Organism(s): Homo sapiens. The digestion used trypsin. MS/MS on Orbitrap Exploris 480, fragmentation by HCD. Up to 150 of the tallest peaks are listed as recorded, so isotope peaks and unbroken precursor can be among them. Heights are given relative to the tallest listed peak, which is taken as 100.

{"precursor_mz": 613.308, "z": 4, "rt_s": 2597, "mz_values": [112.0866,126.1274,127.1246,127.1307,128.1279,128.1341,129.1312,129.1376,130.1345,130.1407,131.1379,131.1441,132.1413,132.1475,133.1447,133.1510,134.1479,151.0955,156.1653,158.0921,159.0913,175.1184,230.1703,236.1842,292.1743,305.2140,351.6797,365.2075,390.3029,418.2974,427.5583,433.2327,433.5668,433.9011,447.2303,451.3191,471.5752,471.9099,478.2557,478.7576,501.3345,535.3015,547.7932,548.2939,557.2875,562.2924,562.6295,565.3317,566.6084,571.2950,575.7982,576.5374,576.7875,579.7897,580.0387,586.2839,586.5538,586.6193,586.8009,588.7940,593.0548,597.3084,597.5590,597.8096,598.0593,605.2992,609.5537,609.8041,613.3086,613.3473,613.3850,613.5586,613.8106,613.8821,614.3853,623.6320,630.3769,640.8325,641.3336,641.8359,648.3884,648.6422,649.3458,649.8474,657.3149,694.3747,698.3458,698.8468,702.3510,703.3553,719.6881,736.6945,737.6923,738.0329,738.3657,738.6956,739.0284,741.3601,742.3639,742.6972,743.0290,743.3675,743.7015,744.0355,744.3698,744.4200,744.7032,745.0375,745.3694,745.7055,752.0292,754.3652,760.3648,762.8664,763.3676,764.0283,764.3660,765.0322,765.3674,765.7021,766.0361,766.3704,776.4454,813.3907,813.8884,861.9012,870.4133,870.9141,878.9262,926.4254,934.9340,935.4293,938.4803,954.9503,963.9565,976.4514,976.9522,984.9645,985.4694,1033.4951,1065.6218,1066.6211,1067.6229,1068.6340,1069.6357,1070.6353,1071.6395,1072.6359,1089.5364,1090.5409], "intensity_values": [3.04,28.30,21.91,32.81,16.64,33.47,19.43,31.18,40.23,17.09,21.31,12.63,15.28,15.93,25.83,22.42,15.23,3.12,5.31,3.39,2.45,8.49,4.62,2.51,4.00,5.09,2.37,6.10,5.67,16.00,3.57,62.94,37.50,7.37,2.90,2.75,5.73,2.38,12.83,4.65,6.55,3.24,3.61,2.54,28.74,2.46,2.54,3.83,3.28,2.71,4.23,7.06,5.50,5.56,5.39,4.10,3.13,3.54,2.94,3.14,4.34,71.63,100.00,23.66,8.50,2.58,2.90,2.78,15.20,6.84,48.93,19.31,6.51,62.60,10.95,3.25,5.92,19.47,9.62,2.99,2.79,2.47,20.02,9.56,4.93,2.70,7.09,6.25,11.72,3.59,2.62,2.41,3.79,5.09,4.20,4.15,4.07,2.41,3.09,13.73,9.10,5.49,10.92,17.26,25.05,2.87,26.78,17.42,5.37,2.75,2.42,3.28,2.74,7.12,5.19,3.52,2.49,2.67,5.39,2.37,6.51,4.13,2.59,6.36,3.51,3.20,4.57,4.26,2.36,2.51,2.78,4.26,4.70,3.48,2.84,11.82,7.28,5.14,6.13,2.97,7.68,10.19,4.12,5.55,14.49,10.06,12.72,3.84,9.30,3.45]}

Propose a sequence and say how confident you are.
- [TMTpro]-LM[Oxidation]ENTEDWRPRPGTGQSR	confident

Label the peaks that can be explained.
imm. R-NH3	112.0866
reporter ion	126.1274
reporter ion	127.1246
reporter ion	127.1307
reporter ion	128.1279
reporter ion	128.1341
reporter ion	129.1312
reporter ion	129.1376
reporter ion	130.1345
reporter ion	130.1407
reporter ion	131.1379
reporter ion	131.1441
reporter ion	132.1413
reporter ion	132.1475
reporter ion	133.1447
reporter ion	133.1510
reporter ion	134.1479
y1-NH3	158.0921
imm. W	159.0913
y1	175.1184
cleaved tag	305.2140
y7++	351.6797
a1	390.3029
b1	418.2974
y11+++	433.2327
y11+++ 13C	433.5668
y11+++ 13C2	433.9011
y4	447.2303
y12+++	471.5752
y12+++ 13C	471.9099
y9++	478.2557
y9++ 13C	478.7576
b2-CH4SO	501.3345
y10-NH3++	547.7932
y10-NH3++ 13C	548.2939
b2	565.3317
y15+++	586.2839
y15+++ 13C	586.6193
p-CH4SO++++	597.3084
p-CH4SO++++ 13C	597.5590
p-CH4SO++++ 13C2	597.8096
p-CH4SO++++ 13C3	598.0593
y6	605.2992
p++++	613.3086
p++++ 13C	613.5586
p++++ 13C2	613.8106
b3-CH4SO	630.3769
y11-NH3++	640.8325
y11-NH3++ 13C	641.3336
y11-NH3++ 13C2	641.8359
y11++	649.3458
y11++ 13C	649.8474
b3	694.3747
y12-NH3++	698.3458
y12-NH3++ 13C	698.8468
y7	702.3510
y7 13C	703.3553
b4-CH4SO	744.4200
y13-NH3++	762.8664
y13-NH3++ 13C	763.3676
y14-NH3++	813.3907
y14-NH3++ 13C	813.8884
y15-NH3++	870.4133
y15-NH3++ 13C	870.9141
y15++	878.9262
y16-NH3++	934.9340
y16-NH3++ 13C	935.4293
y9-NH3	938.4803
b7-CH4SO	1089.5364
b7-CH4SO 13C	1090.5409

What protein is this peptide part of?
PDZ and LIM domain protein 7 (PDLIM7, Q9NR12), residues 148 to 165.